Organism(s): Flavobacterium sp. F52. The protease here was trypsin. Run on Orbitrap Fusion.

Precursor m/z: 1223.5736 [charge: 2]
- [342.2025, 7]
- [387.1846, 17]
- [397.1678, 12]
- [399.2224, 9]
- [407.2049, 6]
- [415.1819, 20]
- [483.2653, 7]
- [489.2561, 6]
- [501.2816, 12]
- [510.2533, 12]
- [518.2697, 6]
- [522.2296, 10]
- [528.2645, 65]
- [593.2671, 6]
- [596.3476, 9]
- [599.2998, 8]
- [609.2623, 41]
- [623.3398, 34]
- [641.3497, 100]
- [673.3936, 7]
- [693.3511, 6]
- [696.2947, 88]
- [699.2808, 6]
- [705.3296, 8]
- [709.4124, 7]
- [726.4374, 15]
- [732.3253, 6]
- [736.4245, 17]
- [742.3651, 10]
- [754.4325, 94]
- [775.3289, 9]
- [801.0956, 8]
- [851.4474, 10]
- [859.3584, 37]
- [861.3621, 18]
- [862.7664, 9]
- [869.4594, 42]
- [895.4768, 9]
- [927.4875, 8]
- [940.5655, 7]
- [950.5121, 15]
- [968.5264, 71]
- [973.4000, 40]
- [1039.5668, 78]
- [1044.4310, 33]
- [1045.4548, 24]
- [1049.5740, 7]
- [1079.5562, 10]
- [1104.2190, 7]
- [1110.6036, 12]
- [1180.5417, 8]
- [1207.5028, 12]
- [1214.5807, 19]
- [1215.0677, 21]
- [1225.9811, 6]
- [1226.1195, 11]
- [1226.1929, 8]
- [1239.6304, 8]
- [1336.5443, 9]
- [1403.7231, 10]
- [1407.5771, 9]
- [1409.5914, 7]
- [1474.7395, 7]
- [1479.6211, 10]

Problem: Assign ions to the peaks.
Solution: y3 (407.2049) | y4 (522.2296) | y5 (609.2623) | y6 (696.2947) | y7 (859.3584) | y8 (973.4000) | y9 (1044.4310) | y10 (1207.5028) | y11 (1336.5443) | y12 (1407.5771) | b4 (415.1819) | b5 (528.2645) | b6 (641.3497) | b7 (754.4325) | b8 (869.4594) | b9 (968.5264) | b10 (1039.5668) | b11 (1110.6036) | b12 (1239.6304) | b4-H2O (397.1678) | b5-H2O (510.2533) | b6-H2O (623.3398) | b7-H2O (736.4245) | b8-H2O (851.4474) | b9-H2O (950.5121) | a4 (387.1846) | a7 (726.4374) | prec-H2O++ (1214.5807) | prec-NH3++ (1215.0677) | int(DLL) (342.2025) | int(GDLL) (399.2224)

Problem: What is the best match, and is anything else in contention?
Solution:
1) EGDLLLLDVAAEYANYSSDMTR (confidence 0.99)

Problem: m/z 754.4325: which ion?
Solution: At m/z 754.4325 the ion is b7, which denotes the first 7 residues (EGDLLLL), charge 1+.